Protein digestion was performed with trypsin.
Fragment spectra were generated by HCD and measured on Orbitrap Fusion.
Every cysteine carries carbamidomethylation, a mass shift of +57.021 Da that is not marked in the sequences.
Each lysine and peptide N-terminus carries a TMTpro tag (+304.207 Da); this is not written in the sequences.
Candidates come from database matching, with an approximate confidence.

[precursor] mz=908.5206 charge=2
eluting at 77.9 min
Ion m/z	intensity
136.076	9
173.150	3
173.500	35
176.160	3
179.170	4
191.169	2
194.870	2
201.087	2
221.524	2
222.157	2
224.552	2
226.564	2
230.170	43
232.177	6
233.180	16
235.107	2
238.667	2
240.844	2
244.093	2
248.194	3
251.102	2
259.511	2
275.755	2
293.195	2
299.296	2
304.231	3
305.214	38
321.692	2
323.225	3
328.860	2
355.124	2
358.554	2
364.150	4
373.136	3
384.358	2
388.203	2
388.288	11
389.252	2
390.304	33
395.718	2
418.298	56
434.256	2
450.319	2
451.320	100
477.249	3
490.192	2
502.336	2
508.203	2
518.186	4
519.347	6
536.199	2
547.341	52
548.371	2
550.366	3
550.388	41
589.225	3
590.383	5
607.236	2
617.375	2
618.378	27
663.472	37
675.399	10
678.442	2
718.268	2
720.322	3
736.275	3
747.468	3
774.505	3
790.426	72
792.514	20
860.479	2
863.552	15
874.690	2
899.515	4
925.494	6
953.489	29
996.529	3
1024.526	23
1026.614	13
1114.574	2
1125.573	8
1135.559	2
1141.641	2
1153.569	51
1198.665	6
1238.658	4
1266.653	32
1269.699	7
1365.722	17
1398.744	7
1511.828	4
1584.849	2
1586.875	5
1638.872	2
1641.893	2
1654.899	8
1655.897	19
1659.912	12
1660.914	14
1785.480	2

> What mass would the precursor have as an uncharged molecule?
1815.027 Da, found by subtracting 1.00728 from the m/z and multiplying the difference by 2.

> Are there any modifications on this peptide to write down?
No reportable modification.

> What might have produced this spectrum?
LEAGDYAELVK, 99%

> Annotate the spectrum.
451.320 y1, 550.388 y2, 663.472 y3, 792.514 y4, 863.552 y5, 1026.614 y6, 1141.641 y7, 1198.665 y8, 1269.699 y9, 1398.744 y10, 418.298 b1, 547.341 b2, 618.378 b3, 675.399 b4, 790.426 b5, 953.489 b6, 1024.526 b7, 1153.569 b8, 1266.653 b9, 1365.722 b10, 774.505 y4-18, 1135.559 b8-18, 390.304 a1, 519.347 a2, 590.383 a3, 925.494 a6, 996.529 a7, 1125.573 a8, 1238.658 a9, 899.515 parent-18(2+), 201.087 int. EA, 235.107 int. YA, 244.093 int. AGD, 364.150 int. YAE, 373.136 int. EAGD, 136.076 imm Y, 305.214 cleaved tag